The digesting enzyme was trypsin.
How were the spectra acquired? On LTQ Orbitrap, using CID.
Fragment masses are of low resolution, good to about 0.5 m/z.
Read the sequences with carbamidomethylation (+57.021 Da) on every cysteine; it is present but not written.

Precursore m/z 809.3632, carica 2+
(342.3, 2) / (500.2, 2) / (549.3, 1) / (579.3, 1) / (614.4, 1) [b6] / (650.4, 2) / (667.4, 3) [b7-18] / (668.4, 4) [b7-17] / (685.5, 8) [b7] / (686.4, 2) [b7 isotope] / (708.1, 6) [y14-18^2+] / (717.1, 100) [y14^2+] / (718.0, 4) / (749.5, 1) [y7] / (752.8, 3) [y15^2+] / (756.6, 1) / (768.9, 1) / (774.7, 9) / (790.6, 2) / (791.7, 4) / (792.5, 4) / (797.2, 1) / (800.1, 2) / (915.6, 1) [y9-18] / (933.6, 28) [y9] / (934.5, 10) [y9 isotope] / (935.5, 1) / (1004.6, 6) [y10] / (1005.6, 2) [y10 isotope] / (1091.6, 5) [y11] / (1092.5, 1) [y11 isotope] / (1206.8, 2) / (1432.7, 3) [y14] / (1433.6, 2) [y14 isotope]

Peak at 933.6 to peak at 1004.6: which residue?
The two peaks differ by 71.0; this matches alanine (A), residue mass 71.0.

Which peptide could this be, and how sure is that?
NAPEDSAPSGSEESLK (confidence 0.99)

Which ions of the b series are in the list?
b6 and b7.

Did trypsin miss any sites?
Zero missed sites.

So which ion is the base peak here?
Ion y14^2+ is the peak at m/z 717.1: the last 14 residues (PEDSAPSGSEESLK), charge 2+.